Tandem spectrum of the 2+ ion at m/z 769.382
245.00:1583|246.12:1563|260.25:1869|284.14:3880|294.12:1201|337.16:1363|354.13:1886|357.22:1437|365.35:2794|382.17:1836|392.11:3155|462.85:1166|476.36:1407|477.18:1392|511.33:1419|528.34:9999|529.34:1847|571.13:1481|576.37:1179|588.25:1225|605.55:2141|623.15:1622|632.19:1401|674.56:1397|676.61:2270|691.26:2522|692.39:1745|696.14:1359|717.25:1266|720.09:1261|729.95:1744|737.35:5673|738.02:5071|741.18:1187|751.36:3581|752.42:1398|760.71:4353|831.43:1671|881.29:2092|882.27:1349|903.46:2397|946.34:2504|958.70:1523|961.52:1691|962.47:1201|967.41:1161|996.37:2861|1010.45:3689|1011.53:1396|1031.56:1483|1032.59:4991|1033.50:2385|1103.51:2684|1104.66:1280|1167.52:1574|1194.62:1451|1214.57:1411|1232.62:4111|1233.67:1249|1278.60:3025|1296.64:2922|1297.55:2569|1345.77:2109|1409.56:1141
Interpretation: KIEAEM(ox)EYPGNIK (prob. 0.99)
Modifications: oxidation on M6
Explained intensity: 30%
Bonds covered: 7 of 12
Measured neutral mass: 1536.749 Da
Order not shown by the fragments: A4-E5, M6-E7, P9-N11, I12-K13
Peak identities:
260.25	y(2)
354.13	b(3)-NH3
357.22	y(3)-NH3
511.33	y(5)-NH3
528.34	y(5)
529.34	y(5) isotope
691.26	y(6)
760.71	parent-H2O++
967.41	y(8)
1010.45	b(8)
1011.53	b(8) isotope
1167.52	y(10)
1278.60	b(11)
1296.64	y(11)
1297.55	y(11) isotope
1409.56	y(12)

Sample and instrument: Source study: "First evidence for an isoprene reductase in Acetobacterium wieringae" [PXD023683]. Sample details: organism: enrichment culture (Acetobacterium wieringae and Comamonas sp.); material: cells; medium: H2/bicarbonate minimal medium; treatment: no isoprene; time: 10 days. Proteolytic enzyme: trypsin. Acquisition details: instrument Orbitrap Fusion Lumos, fragmentation HCD. Expect fragment mass errors of up to 0.5 m/z.